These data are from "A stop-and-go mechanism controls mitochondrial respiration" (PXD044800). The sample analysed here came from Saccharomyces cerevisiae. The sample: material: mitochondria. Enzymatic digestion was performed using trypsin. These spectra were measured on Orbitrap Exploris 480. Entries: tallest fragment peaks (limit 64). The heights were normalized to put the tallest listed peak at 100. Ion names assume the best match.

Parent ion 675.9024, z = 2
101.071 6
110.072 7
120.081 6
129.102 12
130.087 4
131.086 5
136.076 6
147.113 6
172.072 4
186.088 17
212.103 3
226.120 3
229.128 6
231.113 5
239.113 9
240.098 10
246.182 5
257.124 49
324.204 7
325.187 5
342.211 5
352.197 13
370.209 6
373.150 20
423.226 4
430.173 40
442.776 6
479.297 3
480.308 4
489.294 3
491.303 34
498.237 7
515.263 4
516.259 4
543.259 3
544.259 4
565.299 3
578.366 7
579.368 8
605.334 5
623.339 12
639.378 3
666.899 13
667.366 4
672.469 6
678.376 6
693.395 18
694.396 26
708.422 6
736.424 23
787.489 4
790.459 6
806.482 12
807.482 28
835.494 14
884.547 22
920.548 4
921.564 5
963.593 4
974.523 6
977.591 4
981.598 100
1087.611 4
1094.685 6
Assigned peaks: a1 (101.07), y1-H2O (129.10), y1-NH3 (130.09), y1 (147.11), b2 (186.09), a3 (229.13), b3-H2O (239.11), b3-NH3 (240.10), y2 (246.18), b3 (257.12), a4 (342.21), b4-H2O (352.20), b4 (370.21), internal LPPD (423.23), y8++ (442.78), y9++ (491.30), internal PPDLSL (623.34), parent-H2O++ (666.90), y6 (672.47), y7 (787.49), y8 (884.55), y9-H2O (963.59), b10-H2O (974.52), y9 (981.60), b11-H2O (1087.61), y10 (1094.69)
Proposed peptides: {"QGALPPDLSLIVK": "secure"}
Formula: C62H107N15O18
Calculated mass: 1349.7919 Da
Precursor mass error: -1.2 ppm
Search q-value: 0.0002
From protein: Cytochrome c1, heme protein, mitochondrial (CYT1, P07143)
Protein's organism: Saccharomyces cerevisiae
Precursor neutral mass: 1349.790 Da
Residues the ladder does not order: Q1-G2, L8-I11